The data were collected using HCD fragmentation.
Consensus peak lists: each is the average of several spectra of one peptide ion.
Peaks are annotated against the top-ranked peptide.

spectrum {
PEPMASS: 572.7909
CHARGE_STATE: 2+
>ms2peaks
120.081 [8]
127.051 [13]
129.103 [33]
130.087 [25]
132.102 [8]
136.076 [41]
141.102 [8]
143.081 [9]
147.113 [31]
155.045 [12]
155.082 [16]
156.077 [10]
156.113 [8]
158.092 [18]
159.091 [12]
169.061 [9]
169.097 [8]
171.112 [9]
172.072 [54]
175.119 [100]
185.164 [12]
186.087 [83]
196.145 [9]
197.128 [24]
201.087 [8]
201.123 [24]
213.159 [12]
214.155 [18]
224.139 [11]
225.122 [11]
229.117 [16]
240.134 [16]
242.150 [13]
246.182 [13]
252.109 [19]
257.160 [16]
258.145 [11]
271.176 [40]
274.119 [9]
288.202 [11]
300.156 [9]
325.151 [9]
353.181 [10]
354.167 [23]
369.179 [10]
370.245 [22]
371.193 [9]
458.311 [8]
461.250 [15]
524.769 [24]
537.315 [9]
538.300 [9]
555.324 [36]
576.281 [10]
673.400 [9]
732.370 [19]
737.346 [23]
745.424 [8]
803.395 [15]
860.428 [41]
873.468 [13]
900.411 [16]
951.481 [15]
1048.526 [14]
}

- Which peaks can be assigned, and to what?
  129.103 y(1)-H2O; 130.087 y(1)-NH3; 147.113 y(1); 155.045 b(2)-NH3; 159.091 Imm-W; 172.072 b(2); 186.087 GAG internal; 242.150 IGA internal; 257.160 a(3); 258.145 y(2)-NH3; 325.151 b(4)-NH3; 461.250 y(3); 576.281 y(4); 732.370 y(6); 803.395 y(7); 860.428 y(8)

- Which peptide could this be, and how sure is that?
  GNIGAGVDWQK 99%

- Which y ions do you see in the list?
  y1, y3, y4, y6, y7 and y8.

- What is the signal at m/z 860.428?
  That peak, m/z 860.428, is y(8): the last 8 residues (GAGVDWQK), charge 1+.